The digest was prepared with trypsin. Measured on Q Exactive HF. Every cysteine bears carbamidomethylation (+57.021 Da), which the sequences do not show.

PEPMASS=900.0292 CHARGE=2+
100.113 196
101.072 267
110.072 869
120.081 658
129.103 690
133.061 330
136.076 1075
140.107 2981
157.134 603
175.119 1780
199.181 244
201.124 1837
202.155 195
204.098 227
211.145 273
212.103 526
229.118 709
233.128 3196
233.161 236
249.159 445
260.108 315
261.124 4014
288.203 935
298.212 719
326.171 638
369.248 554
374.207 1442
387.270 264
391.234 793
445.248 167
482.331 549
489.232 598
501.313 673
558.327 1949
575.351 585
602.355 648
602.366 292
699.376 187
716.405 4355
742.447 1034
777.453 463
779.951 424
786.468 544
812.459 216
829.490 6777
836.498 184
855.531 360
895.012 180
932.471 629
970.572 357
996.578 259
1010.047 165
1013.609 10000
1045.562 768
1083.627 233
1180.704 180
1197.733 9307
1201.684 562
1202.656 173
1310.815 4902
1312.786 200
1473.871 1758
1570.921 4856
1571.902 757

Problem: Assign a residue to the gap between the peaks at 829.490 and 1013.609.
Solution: Peak-to-peak difference 184.119; matches lysine (K) with propionylation, residue mass 184.121.

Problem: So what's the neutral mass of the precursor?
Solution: Computed: 1798.044 Da. Method: (m/z − 1.00728) × 2.

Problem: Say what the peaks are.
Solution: Imm-Y = 136.076 | y1 = 175.119 | a2 = 201.124 | internal-IP = 211.145 | b2 = 229.118 | internal-PY-CO = 233.128 | internal-PY = 261.124 | y2 = 288.203 | internal-LK(+56.03) = 298.212 | b3 = 326.171 | internal-K(+56.03)K(+56.03) = 369.248 | internal-IPY = 374.207 | y3 = 387.270 | internal-LK(+56.03)K(+56.03) = 482.331 | b4 = 489.232 | y4 = 501.313 | internal-PYLK(+56.03) = 558.327 | y5 = 602.366 | y6-NH3 = 699.376 | y6 = 716.405 | internal-PYLK(+56.03)K(+56.03) = 742.447 | y12-NH3^2 = 777.453 | y7-NH3 = 812.459 | y7 = 829.490 | internal-PYLK(+56.03)K(+56.03)L = 855.531 | y8-NH3 = 996.578 | y8 = 1013.609 | y9-NH3 = 1180.704 | y9 = 1197.733 | y10 = 1310.815 | y11 = 1473.871 | y12 = 1570.921

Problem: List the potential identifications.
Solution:
1) DIPYLK(+56.03)K(+56.03)LNTNVIR | 0.90

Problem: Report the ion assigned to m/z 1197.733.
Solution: m/z 1197.733 is identified as y9, representing the last 9 residues (KKLNTNVIR), charge 1+.

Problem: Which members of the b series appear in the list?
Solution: b2, b3 and b4.

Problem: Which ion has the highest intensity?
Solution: The annotation at m/z 1013.609 is y8, which stands for the last 8 residues (KLNTNVIR), charge 1+.